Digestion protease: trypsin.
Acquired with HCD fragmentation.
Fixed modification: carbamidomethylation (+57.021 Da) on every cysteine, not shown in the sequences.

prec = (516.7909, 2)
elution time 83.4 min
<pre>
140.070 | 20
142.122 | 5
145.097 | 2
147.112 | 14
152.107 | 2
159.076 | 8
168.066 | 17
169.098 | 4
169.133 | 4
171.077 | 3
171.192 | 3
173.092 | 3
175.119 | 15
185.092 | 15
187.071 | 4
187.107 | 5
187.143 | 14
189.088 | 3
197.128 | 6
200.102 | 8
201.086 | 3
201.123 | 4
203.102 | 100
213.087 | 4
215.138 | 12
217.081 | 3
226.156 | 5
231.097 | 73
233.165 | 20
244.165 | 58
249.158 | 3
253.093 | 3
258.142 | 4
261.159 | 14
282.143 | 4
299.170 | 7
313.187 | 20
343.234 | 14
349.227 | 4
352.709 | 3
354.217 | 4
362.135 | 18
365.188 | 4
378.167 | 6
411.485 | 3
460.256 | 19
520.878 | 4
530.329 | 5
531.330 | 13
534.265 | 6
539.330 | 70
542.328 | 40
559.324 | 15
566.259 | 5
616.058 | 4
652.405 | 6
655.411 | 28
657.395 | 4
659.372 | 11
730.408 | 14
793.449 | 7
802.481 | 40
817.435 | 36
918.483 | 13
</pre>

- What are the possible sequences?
  TEFLAQVPK
Assignment confidence: high, 99%
Lower-ranked matches: none

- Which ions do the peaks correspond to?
  203.102 [a2+] | 231.097 [b2+] | 244.165 [y2+] | 802.481 [y7+] | 542.328 [y5+] | 655.411 [y6+] | 313.187 [internal LAQ] | 233.165 [internal FL-CO] | 460.256 [internal FLAQ] | 261.159 [internal FL] | 147.112 [y1+] | 343.234 [y3+] | 200.102 [internal AQ] | 299.170 [internal AQV] | 378.167 [b3+] | 197.128 [internal VP] | 226.156 [y2-H2O+] | 169.133 [internal VP-CO] | 213.087 [b2-H2O+]